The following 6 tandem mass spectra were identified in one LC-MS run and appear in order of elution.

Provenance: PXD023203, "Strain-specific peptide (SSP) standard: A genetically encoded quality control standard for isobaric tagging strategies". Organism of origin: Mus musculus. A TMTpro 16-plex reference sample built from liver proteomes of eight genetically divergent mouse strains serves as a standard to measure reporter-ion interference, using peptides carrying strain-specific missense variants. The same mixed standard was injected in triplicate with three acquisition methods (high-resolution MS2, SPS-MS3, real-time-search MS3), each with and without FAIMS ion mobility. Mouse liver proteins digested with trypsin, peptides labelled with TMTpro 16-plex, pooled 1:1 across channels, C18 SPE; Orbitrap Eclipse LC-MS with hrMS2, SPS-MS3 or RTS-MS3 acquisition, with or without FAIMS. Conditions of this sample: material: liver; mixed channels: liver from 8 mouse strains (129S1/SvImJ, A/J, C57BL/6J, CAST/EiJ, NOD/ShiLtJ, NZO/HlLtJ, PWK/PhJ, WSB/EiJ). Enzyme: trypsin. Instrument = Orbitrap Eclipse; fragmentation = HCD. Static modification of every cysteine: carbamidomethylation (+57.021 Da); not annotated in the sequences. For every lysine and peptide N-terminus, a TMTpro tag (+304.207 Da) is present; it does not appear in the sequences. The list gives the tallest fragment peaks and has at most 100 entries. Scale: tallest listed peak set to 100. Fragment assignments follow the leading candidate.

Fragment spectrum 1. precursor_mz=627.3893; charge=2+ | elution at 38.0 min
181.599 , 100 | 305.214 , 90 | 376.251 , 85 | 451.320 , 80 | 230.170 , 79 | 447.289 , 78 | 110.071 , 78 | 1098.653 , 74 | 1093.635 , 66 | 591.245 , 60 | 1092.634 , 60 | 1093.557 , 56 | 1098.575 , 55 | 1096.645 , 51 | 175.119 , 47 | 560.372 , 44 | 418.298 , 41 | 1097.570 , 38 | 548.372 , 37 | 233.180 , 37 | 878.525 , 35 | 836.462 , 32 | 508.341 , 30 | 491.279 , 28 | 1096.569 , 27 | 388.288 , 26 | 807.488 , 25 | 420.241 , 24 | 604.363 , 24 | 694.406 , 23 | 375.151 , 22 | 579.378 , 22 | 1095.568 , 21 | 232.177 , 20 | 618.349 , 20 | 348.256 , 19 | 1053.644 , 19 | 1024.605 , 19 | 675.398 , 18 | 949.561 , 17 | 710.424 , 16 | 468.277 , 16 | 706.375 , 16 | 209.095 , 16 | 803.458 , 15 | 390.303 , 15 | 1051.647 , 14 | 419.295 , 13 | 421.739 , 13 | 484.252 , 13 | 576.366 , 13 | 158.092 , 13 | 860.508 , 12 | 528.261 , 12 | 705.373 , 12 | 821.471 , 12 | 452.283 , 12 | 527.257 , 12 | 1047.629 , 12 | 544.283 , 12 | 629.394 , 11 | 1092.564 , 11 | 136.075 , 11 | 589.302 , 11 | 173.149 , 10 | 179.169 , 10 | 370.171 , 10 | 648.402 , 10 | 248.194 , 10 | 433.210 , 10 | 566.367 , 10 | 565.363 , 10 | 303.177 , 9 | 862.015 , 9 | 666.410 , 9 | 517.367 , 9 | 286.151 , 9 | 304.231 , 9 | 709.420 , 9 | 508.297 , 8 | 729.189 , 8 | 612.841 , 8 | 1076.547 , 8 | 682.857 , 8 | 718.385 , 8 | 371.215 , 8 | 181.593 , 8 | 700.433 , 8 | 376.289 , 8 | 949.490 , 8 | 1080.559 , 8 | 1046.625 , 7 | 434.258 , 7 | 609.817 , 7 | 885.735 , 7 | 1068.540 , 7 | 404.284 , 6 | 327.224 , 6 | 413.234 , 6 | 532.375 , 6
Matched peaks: 451.320 is y1; 508.341 is y2; 579.378 is y3; 694.406 is y4; 807.488 is y5; 878.525 is y6; 376.251 is b1; 447.289 is b2; 560.372 is b3; 675.398 is b4; 803.458 is b6; 860.508 is y6-H2O; 348.256 is a1; 419.295 is a2; 532.375 is a3; 305.214 is intact tag
Call: AALS(fo)AGK
Assignment confidence: good
Chemical formula: C43[13C]14H98N10[15N]4O16
Theoretical neutral mass: 1252.7636 Da
Error: +0.3 ppm
Explained intensity: 25%
Residues the ladder does not order: none

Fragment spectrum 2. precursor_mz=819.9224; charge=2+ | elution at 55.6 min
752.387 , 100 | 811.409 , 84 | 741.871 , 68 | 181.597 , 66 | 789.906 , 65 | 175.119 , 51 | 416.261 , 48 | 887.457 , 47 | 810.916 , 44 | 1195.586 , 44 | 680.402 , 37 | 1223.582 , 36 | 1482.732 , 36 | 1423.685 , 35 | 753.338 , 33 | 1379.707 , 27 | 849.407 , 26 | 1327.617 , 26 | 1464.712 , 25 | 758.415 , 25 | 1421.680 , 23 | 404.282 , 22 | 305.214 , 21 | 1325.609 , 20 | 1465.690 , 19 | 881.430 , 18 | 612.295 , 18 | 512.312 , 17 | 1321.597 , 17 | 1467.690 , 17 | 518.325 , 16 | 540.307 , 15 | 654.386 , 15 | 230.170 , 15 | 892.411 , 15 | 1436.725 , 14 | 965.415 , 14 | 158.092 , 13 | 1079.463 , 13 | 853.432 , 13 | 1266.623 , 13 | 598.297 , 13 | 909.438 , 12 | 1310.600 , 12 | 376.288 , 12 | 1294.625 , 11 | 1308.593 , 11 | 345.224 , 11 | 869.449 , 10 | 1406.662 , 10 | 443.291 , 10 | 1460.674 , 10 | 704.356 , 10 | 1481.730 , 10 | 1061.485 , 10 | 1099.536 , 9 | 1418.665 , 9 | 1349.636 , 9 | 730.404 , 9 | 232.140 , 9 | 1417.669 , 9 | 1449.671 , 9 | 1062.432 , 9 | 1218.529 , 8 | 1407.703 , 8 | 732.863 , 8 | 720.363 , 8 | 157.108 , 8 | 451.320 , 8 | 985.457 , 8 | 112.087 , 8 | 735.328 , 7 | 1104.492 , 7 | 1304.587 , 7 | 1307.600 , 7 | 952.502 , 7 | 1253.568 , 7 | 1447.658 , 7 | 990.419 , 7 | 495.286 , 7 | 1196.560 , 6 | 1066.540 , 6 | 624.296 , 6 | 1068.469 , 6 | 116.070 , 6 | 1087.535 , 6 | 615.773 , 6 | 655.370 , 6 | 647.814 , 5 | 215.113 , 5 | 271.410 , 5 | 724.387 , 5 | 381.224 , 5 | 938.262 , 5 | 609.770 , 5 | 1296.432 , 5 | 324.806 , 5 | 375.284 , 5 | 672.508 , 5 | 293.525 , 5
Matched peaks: 175.119 is y1; 232.140 is y2; 345.224 is y3; 416.261 is y4; 758.415 is y8; 887.457 is y9; 404.282 is b1; 518.325 is b2; 752.387 is b4; 881.430 is b5; 1223.582 is b9; 1294.625 is b10; 1407.703 is b11; 1464.712 is b12; 157.108 is y1-H2O; 158.092 is y1-NH3; 215.113 is y2-NH3; 869.449 is y9-H2O; 1104.492 is y11-NH3; 1218.529 is y12-NH3; 609.770 is y12-NH3^2; 376.288 is a1; 724.387 is a4; 853.432 is a5; 1195.586 is a9; 1266.623 is a10; 1379.707 is a11; 1436.725 is a12; 810.916 is prec-H2O^2; 811.409 is prec-NH3^2; 112.087 is imm(R-NH3); 305.214 is intact tag
Call: VNPDEVGGEALGR with a sodium ion in place of a proton (+21.982 Da) (unlocalised)
Assignment confidence: good

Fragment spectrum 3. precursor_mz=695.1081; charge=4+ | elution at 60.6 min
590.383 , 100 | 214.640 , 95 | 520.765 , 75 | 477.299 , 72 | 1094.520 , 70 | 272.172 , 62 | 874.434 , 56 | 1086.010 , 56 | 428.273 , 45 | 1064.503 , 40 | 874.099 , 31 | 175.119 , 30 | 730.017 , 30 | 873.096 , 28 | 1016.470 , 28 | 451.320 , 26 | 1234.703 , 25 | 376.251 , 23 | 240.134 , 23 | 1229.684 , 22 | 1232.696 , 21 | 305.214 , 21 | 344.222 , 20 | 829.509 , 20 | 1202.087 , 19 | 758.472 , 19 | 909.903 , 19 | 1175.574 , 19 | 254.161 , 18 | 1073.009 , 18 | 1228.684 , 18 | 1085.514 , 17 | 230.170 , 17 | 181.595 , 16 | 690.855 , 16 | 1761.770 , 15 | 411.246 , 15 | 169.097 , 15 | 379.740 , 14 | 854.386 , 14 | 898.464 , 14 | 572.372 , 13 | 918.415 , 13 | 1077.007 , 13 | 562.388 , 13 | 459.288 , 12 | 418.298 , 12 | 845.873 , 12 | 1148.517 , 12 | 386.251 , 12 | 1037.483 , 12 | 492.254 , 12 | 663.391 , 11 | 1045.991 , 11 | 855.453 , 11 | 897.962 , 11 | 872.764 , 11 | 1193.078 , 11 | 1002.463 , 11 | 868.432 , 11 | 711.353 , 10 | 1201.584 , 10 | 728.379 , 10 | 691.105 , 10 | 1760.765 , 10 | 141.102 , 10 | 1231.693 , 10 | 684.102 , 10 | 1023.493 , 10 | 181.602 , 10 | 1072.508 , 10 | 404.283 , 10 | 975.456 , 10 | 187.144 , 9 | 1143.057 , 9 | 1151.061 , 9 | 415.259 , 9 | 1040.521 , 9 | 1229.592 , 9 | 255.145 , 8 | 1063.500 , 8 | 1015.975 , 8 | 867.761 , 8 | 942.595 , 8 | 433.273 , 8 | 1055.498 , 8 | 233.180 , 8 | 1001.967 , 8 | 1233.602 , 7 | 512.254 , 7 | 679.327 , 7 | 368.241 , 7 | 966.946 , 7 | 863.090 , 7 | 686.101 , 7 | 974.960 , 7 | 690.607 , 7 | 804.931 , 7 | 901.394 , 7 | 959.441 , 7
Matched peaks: 175.119 is y1; 272.172 is y2; 428.273 is y3; 214.640 is y3^2; 728.379 is y6; 492.254 is y9^2; 1040.521 is y10; 520.765 is y10^2; 679.327 is y13^2; 854.386 is y16^2; 918.415 is y17^2; 974.960 is y18^2; 1045.991 is y20^2; 1094.520 is y21^2; 730.017 is y21^3; 1151.061 is y22^2; 1201.584 is y23^2; 376.251 is b1; 477.299 is b2; 590.383 is b3; 758.472 is b5; 829.509 is b6; 942.595 is b7; 254.161 is y2-H2O; 255.145 is y2-NH3; 411.246 is y3-NH3; 711.353 is y6-NH3; 868.432 is y8-H2O; 1023.493 is y10-NH3; 512.254 is y10-NH3^2; 845.873 is y16-NH3^2; 909.903 is y17-NH3^2; 1001.967 is y19-NH3^2; 1037.483 is y20-NH3^2; 1085.514 is y21-H2O^2; 1086.010 is y21-NH3^2; 1193.078 is y23-NH3^2; 459.288 is b2-H2O; 572.372 is b3-H2O; 562.388 is a3; 690.607 is prec-H2O^4; 690.855 is prec-NH3^4; 141.102 is int PA-CO; 169.097 is int PA; 240.134 is int PAA; 305.214 is intact tag; 691.105 is prec-NH3^4 iso1; 975.456 is y18^2 iso1; 1002.463 is y19-NH3^2 iso1; 1202.087 is y23^2 iso1
Call: ATIPAALQAQESTEGPGTGQDRPR and a sodium ion in place of a proton (+21.982 Da), position not fixed by the fragments
Assignment confidence: good
Taxon: Mus musculus

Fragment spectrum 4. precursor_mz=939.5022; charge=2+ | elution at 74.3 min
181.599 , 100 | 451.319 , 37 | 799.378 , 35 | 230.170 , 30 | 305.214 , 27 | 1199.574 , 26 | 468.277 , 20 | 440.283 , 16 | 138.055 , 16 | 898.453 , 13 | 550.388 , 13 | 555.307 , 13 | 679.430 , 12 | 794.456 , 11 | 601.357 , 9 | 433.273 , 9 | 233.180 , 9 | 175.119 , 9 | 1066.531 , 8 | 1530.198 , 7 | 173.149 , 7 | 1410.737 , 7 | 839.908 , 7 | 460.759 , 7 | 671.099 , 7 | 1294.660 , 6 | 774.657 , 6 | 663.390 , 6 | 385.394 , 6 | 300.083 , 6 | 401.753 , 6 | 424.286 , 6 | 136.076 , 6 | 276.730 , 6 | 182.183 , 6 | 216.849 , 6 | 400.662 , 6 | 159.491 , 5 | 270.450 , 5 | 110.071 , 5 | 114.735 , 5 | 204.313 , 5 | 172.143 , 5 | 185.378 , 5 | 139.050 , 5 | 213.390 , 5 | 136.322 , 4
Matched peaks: 451.319 is y1; 550.388 is y2; 679.430 is y3; 794.456 is y4; 1410.737 is y10; 468.277 is b1; 555.307 is b2; 799.378 is b4; 898.453 is b5; 1199.574 is b8; 1066.531 is b7-H2O; 440.283 is a1; 136.076 is imm(Y); 305.214 is intact tag
Call: YST(fo)DVSVDEVK
Assignment confidence: good
Chemical formula: C70[13C]14H134N14[15N]4O29
Theoretical neutral mass: 1876.9915 Da
Error: -0.9 ppm
Explained intensity: 42%
Taxon: Mus musculus
Residues the ladder does not order: T3-D4, S6-V7

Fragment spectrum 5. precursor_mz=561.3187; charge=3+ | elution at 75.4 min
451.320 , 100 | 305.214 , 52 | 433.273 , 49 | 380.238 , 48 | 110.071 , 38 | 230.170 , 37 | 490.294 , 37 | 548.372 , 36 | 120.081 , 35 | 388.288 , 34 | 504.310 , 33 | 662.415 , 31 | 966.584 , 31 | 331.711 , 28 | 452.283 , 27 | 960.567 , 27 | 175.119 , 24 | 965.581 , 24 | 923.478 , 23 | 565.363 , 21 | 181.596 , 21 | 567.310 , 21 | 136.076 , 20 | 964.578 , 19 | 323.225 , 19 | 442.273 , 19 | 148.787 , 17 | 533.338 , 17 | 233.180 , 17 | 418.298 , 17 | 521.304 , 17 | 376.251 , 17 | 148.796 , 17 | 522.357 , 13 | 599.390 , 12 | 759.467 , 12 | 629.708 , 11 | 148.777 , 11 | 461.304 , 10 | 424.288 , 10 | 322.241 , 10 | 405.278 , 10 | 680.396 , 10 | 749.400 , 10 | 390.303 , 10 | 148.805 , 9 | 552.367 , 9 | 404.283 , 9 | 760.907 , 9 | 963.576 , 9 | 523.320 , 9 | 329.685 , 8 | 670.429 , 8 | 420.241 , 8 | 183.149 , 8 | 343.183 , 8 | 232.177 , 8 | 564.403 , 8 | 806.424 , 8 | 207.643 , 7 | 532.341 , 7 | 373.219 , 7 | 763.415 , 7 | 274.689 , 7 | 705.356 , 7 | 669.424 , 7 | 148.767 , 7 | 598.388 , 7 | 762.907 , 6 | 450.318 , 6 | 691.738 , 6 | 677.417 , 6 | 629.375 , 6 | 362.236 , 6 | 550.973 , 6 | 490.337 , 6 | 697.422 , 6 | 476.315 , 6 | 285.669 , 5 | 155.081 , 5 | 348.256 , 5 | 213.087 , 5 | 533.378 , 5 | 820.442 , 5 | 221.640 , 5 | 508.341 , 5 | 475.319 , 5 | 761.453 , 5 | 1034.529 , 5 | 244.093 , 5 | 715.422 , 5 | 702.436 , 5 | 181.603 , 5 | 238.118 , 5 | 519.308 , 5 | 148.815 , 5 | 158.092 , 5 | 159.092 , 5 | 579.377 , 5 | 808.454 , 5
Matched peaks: 451.320 is y1; 565.363 is y2; 662.415 is y3; 331.711 is y3^2; 759.467 is y4; 380.238 is y4^2; 452.283 is b1; 567.310 is b2; 680.396 is b3; 808.454 is b4; 923.478 is b5; 424.288 is a1; 120.081 is imm(F); 305.214 is intact tag
Call: FS(fo)LQDPPNK
Assignment confidence: good
Chemical formula: C64[13C]14H122N14[15N]4O22
Theoretical neutral mass: 1680.9332 Da
Error: +0.6 ppm
Explained intensity: 29%
Taxon: Mus musculus
Residues the ladder does not order: none

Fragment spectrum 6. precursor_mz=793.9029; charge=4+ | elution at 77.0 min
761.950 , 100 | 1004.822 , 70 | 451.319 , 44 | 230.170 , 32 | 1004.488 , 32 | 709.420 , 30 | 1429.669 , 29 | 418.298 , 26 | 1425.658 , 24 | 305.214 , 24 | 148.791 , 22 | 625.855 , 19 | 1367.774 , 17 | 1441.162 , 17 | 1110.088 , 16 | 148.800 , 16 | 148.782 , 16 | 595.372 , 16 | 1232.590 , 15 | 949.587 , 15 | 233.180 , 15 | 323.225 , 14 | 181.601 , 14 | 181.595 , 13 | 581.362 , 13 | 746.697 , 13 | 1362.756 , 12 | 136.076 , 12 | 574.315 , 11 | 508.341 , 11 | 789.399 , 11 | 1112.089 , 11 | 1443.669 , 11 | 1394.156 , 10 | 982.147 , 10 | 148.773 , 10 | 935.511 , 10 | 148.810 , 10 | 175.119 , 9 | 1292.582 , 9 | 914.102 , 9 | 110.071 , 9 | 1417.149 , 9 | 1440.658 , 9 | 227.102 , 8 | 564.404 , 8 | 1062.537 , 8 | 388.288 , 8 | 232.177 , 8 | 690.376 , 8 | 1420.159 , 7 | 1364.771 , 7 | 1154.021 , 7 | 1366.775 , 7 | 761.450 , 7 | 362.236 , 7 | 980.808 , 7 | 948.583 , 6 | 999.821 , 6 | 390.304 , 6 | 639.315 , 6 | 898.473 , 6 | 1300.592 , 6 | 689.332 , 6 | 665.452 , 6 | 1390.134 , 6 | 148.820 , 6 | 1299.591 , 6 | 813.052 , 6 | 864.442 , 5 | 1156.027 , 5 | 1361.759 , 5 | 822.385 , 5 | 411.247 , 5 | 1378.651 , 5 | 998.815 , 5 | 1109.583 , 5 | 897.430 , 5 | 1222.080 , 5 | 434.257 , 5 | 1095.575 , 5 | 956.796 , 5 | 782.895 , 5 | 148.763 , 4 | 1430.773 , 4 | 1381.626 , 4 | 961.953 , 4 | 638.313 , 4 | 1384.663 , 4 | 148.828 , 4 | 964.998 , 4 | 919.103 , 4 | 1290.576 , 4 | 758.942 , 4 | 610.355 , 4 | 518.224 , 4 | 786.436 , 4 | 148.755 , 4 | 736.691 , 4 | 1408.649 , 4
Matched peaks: 451.319 is y1; 508.341 is y2; 595.372 is y3; 625.855 is y8^2; 690.376 is y9^2; 898.473 is y13^2; 746.697 is y16^3; 1232.590 is y18^2; 919.103 is y20^3; 418.298 is b1; 581.362 is b2; 709.420 is b3; 935.511 is b5; 390.304 is a1; 789.399 is prec-H2O^4; 518.224 is int YQPE; 136.076 is imm(Y); 305.214 is intact tag
Call: LYQPEYQEVSTEEQREEISGK + a sodium ion in place of a proton (+21.982 Da) (site open)
Assignment confidence: good
Taxon: Mus musculus